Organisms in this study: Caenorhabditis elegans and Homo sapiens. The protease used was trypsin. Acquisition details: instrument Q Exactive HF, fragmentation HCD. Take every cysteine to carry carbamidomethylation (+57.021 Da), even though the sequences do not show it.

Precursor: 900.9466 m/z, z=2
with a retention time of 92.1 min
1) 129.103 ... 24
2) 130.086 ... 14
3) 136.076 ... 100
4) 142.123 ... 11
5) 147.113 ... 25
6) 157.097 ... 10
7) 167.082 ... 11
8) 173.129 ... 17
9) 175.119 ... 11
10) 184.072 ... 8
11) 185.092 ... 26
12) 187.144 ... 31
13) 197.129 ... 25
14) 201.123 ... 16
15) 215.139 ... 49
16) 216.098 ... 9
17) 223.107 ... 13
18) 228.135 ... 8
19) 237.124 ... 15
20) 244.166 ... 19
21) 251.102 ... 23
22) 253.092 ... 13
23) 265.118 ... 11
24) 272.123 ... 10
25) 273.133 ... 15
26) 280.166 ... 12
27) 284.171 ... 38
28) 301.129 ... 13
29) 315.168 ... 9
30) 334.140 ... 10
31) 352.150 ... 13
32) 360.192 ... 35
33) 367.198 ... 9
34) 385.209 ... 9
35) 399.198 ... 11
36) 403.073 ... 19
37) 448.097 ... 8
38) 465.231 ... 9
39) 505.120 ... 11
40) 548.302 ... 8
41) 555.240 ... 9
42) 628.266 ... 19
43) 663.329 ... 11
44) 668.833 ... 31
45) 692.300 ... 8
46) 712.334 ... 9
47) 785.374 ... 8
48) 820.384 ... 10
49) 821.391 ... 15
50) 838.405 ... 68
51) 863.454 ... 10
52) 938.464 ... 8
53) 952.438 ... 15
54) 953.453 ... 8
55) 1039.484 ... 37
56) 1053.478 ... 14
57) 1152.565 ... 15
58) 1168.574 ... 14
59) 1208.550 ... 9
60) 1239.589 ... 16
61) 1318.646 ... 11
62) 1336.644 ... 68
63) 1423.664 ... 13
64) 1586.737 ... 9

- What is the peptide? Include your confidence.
  ITYSPSLSNPLNDDHK (0.99)

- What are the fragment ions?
  129.103 = y1-H2O, 130.086 = y1-NH3, 136.076 = Imm-Y, 147.113 = y1, 157.097 = int SP-CO, 167.082 = int SP-H2O, 173.129 = int SL-CO, 185.092 = int SP, 187.144 = a2, 197.129 = b2-H2O, 201.123 = int SL, 215.139 = b2, 223.107 = int YS-CO, 228.135 = int LN, 237.124 = int TY-CO, 251.102 = int YS, 253.092 = int DH, 265.118 = int TY, 272.123 = int SPS, 284.171 = y2, 334.140 = int TYS-H2O, 352.150 = int TYS, 360.192 = b3-H2O, 385.209 = int SPSL, 399.198 = y3, 465.231 = b4, 555.240 = int PLNDD, 628.266 = y5, 668.833 = y12^2+, 692.300 = int PLNDDH, 712.334 = y13^2+, 785.374 = y14-NH3^2+, 820.384 = y7-H2O, 821.391 = y7-NH3, 838.405 = y7, 952.438 = y8, 1039.484 = y9, 1152.565 = y10, 1239.589 = y11, 1318.646 = y12-H2O, 1336.644 = y12, 1423.664 = y13, 1586.737 = y14

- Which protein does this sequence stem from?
  Transmembrane matrix receptor MUP-4 (mup-4, Q21281, Caenorhabditis elegans), residues 1513 to 1528.